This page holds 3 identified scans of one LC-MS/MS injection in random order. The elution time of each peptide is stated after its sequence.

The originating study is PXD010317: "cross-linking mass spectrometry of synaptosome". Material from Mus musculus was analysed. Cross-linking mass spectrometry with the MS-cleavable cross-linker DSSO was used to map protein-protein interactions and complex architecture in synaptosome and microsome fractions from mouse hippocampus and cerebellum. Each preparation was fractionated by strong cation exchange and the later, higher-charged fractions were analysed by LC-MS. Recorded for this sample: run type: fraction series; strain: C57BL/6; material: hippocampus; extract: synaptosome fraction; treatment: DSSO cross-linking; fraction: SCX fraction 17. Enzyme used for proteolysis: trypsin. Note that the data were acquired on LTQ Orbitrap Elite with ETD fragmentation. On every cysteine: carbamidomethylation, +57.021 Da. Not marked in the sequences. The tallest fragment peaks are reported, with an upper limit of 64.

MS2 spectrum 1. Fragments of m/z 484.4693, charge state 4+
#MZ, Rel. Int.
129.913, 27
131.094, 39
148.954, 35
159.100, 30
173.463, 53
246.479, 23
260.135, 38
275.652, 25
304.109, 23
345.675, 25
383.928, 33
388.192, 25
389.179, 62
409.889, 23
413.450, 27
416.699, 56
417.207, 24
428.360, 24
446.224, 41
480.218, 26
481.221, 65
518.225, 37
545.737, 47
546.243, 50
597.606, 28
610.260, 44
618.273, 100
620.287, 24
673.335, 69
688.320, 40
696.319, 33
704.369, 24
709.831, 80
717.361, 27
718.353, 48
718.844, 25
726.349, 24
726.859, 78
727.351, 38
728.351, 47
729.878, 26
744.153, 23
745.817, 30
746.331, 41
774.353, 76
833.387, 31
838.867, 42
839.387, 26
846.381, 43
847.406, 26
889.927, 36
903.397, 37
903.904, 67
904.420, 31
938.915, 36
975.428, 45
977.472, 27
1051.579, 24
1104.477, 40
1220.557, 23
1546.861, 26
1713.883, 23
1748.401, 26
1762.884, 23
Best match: EVAEDREEEGTREEEK
Estimated probability: 0.99
Fragment annotation: 131.094: z1 +K; 260.135: z2 +E; 389.179: z3 +E; 518.225: z4 +E; 388.192: z6++ +TR; 416.699: z7++ +G; 481.221: z8++ +E; 545.737: z9++ +E; 610.260: z10++ +E; 688.320: z11++ +R; 745.817: z12++ +D; 446.224: c4; 717.361: c6 +DR; 846.381: c7 +E; 975.428: c8 +E; 1104.477: c9 +E; 709.831: c12++ +GTR; 774.353: c13++ +E; 838.867: c14++ +E; 903.397: c15++ +E; 546.243: z9++ isotope; 903.904: c15++ isotope
Eluted at 26.3 min

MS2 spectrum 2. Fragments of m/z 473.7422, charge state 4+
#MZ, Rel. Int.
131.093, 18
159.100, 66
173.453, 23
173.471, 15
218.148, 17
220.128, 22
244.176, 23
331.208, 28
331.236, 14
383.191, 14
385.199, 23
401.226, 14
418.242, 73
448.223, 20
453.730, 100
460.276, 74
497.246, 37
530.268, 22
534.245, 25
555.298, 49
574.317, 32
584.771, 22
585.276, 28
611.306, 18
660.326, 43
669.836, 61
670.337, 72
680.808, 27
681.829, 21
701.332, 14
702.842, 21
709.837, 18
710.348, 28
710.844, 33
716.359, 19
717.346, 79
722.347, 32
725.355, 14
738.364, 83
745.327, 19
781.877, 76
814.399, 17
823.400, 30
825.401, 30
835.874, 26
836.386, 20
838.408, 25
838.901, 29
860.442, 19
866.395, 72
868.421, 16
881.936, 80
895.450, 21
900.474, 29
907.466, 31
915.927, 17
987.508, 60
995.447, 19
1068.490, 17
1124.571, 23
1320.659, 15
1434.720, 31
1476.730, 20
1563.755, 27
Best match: SILENTPQSHVDHSSLK
Estimated probability: 0.99
Fragment annotation: 131.093: z1 +K; 244.176: z2 +L; 331.208: z3 +S; 418.242: z4 +S; 555.298: z5 +H; 385.199: z7++ +VD; 453.730: z8++ +H; 497.246: z9++ +S; 660.326: z12++ +TPQ; 717.346: z13++ +N; 838.408: z15++ +LE; 218.148: c2 +SI; 331.236: c3 +L; 460.276: c4 +E; 574.317: c5 +N; 900.474: c8 +TPQ; 987.508: c9 +S; 1124.571: c10 +H; 669.836: c12++ +VD; 738.364: c13++ +H; 781.877: c14++ +S; 825.401: c15++ +S; 881.936: c16++ +L; 907.466: z8+H; 1320.659: z12+H; 670.337: c12++ isotope
Eluted at 60.8 min

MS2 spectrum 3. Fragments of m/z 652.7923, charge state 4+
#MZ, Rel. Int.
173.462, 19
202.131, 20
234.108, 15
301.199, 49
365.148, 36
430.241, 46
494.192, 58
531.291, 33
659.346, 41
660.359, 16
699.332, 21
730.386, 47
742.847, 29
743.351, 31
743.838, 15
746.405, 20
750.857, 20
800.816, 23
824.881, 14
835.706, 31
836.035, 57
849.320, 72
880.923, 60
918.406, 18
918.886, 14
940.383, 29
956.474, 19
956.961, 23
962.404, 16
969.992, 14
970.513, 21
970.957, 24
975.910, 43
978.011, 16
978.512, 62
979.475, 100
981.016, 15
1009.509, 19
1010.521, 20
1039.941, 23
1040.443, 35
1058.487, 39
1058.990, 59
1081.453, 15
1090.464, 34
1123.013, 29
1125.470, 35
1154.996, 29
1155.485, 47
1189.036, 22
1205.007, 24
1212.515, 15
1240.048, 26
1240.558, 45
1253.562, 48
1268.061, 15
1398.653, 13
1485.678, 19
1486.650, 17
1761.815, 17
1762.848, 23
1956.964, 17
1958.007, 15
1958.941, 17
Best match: SEMEM[Oxidation]AHLYSLCDAAHAQTEVAK
Estimated probability: 0.99
Fragment annotation: 746.405: y7; 202.131: z2 +AK; 301.199: z3 +V; 430.241: z4 +E; 531.291: z5 +T; 659.346: z6 +Q; 730.386: z7 +A; 1009.509: z10 +AAH; 699.332: z13++ +LCD; 742.847: z14++ +S; 880.923: z16++ +LY; 1058.487: z19++ +M[Oxidation]AH; 1123.013: z20++ +E; 835.706: z22+++ +EM; 234.108: c2 +SE; 365.148: c3 +M; 494.192: c4 +E; 849.320: c7 +M[Oxidation]AH; 962.404: c8 +L; 1125.470: c9 +Y; 1212.515: c10 +S; 800.816: c13++ +LCD; 940.383: c16++ +AAH; 975.910: c17++ +A; 1039.941: c18++ +Q; 1090.464: c19++ +T; 1154.996: c20++ +E; 1240.048: c22++ +VA; 660.359: z6+H; 1010.521: z10+H; 743.351: z14++ isotope; 836.035: z22+++ isotope; 1040.443: c18++ isotope; 1058.990: z19++ isotope; 1240.558: c22++ isotope
Eluted at 87.8 min